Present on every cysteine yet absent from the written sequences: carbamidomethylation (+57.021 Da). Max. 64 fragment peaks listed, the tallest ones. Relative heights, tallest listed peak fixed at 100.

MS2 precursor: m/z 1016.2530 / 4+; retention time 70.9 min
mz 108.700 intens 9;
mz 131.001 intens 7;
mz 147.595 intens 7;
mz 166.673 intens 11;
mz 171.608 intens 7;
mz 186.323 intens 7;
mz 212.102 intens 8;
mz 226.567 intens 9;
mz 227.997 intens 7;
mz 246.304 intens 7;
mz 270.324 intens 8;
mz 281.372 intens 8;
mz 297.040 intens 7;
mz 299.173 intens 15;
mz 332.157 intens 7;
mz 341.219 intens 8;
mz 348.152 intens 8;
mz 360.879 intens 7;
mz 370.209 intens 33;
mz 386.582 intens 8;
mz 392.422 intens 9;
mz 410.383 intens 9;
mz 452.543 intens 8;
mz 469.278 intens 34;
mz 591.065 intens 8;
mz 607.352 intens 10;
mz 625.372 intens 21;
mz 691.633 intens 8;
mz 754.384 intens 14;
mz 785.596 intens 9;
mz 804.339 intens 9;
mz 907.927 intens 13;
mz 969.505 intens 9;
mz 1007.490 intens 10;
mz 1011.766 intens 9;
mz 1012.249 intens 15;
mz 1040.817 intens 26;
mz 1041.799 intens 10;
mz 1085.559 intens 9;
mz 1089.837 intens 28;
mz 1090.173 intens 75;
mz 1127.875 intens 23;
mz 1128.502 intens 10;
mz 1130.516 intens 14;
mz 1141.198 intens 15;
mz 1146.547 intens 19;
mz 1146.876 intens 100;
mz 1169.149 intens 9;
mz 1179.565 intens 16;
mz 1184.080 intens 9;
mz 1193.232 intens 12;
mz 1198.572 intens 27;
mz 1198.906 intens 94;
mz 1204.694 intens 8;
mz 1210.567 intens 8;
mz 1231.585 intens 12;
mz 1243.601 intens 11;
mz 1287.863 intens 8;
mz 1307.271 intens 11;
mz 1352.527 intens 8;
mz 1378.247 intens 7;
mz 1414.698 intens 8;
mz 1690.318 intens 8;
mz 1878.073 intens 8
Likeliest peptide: GLQAVGVGIFPNLGLVNHDCWPNCTVIFNN(+0.98)GNHEAVK [very likely] or GLQAVGVGIFPNLGLVNHDCWPNCTVIFN(+0.98)NGNHEAVK [long shot]
Molecular formula: C180H273N51O53S2; Monoisotopic mass: 4060.9676 Da; Precursor mass error: +3.8 ppm; Share of listed intensity explained: 48%; Backbone bonds with an ion: 11 of 36; Precursor neutral mass: 4060.983 Da; Residues whose order the peaks leave open: G1-Q3, G8-I9, P11-W21, P22-V26, F28-N30, G31-K37
Marked peaks under the best match: y32^3+ 13C 1198.91, y28^3+ 13C 1090.17, b5 469.28, b4 370.21, y28^3+ 1089.84, y32^3+ 1198.57, y27^3+ 1040.82, b7 625.37, y30^3+ 1146.55, y31^3+ 1179.57, b3 299.17, y7 754.38, y10 1130.52, y16^2+ 907.93, y33^3+ 1231.59, y11 1243.60, b7-H2O 607.35, prec-H2O^4+ 1011.77

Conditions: This one is from Homo sapiens. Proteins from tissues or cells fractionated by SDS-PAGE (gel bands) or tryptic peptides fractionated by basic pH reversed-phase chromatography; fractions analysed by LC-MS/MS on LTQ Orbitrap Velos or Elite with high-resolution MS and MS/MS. Recorded for this sample: clinical group: histologically normal; time: adult; material: heart; extract: SDS-PAGE gel protein fractionation; method: gel fractionation, LTQ Orbitrap Velos; fraction: 15. The peptides come from proteins digested with trypsin. How were the ions fragmented? By HCD.